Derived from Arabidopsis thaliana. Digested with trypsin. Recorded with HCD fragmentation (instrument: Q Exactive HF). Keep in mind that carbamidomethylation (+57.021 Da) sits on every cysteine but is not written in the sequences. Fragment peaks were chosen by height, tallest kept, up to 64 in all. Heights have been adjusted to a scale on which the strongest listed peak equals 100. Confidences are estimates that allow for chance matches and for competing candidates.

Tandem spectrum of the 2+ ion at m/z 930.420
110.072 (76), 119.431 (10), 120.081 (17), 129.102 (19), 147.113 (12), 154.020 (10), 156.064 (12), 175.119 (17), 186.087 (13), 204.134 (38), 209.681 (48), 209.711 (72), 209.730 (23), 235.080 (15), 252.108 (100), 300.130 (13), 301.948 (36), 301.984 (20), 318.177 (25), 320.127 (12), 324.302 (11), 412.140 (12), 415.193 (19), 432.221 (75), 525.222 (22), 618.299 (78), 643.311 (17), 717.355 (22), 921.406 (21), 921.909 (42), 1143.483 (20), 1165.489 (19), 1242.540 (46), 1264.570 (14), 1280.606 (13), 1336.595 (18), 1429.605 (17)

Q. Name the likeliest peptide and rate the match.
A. HNCLSDESSIVWNNGK, 99%

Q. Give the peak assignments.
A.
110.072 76 imm(H)
119.431 10 ?
120.081 17 ?
129.102 19 y1-H2O+
147.113 12 y1+
154.020 10 ?
156.064 12 ?
175.119 17 ?
186.087 13 ?
204.134 38 y2+
209.681 48 ?
209.711 72 ?
209.730 23 ?
235.080 15 b2-NH3+
252.108 100 b2+
300.130 13 ?
301.948 36 ?
301.984 20 ?
318.177 25 y3+
320.127 12 ?
324.302 11 ?
412.140 12 b3+
415.193 19 y4-NH3+
432.221 75 y4+
525.222 22 b4+
618.299 78 y5+
643.311 17 ?
717.355 22 ?
921.406 21 p-H2O++
921.909 42 p-NH3++
1143.483 20 b10+
1165.489 19 ?
1242.540 46 b11+
1264.570 14 ?
1280.606 13 ?
1336.595 18 ?
1429.605 17 ?

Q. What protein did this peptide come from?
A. Protein C2-DOMAIN ABA-RELATED 10 (CAR10, Q9ZVF1), residues 121 to 136.